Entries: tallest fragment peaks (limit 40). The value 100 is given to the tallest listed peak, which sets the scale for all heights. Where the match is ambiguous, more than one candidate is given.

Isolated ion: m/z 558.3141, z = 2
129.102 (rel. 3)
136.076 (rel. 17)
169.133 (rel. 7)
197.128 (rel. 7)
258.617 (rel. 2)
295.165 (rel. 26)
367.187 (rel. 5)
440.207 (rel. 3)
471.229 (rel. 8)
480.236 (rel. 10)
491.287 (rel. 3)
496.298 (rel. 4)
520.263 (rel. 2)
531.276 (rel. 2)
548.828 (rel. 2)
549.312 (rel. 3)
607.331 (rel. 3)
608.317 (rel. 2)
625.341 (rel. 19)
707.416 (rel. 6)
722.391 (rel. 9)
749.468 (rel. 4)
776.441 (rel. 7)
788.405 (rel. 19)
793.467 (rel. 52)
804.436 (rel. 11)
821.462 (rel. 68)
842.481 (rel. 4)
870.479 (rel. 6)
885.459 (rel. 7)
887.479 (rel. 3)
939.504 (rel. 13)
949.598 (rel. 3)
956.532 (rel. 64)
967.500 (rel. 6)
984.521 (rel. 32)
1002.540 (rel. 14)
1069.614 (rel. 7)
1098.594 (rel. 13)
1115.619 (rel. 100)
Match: NPRKEPVYL
Confidence: very strong, 99%
Elemental formula: C51H82N14O14; Error: +0.1 ppm; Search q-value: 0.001; Taxon: Homo sapiens; Neutral mass: 1114.614 Da; Order not shown by the fragments: N1-K4
Peak annotations:
* 295.165 = y2
* 491.287 = y4
* 496.298 = b4
* 625.341 = b5
* 722.391 = b6
* 821.462 = b7
* 984.521 = b8
* 607.331 = b5-H2O
* 608.317 = b5-NH3
* 804.436 = b7-NH3
* 967.500 = b8-NH3
* 793.467 = a7
* 956.532 = a8
* 549.312 = parent-H2O^2
* 1115.619 = parent
* 707.416 = internal PRKEPV
* 136.076 = immonium Y

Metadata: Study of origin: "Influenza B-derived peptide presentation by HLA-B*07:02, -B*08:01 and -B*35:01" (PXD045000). Species: Homo sapiens. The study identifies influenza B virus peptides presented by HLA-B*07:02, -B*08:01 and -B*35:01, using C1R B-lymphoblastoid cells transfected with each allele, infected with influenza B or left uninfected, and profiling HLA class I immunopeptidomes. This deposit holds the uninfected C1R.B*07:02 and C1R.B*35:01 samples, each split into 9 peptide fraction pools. Digestion enzyme: none used. The experiment used Q Exactive as its mass spectrometer.